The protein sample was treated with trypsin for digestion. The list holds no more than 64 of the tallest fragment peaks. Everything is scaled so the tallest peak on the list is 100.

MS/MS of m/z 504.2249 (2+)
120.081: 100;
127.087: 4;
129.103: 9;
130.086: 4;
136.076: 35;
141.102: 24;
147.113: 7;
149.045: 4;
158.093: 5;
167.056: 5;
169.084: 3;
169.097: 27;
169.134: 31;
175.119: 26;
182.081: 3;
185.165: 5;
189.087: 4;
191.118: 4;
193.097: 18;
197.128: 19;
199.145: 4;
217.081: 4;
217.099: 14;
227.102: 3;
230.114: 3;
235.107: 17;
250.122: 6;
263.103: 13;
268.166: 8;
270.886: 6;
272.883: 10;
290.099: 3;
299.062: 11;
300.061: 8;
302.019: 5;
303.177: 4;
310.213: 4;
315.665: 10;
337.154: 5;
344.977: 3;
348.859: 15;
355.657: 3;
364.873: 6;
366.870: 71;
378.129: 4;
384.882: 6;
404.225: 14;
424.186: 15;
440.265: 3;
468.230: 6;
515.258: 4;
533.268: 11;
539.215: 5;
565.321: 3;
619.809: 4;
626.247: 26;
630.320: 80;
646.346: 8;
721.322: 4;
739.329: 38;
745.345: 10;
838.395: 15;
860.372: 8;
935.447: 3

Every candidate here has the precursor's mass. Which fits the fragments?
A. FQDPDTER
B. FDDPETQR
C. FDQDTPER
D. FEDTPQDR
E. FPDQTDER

B - FDDPETQR. Matches among the b and y ions: 2 for A, 10 for B, 4 for C, 3 for D and 2 for E.

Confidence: 0.99
Interpreted peaks: immonium F 120.081; y5 630.320; y1 175.119; a2 235.107; y3 404.225; b2 263.103; y4 533.268; y5++ 315.665; y6 745.345; y7 860.372; y1-NH3 158.093; y4-H2O 515.258; b3 378.129; y2 303.177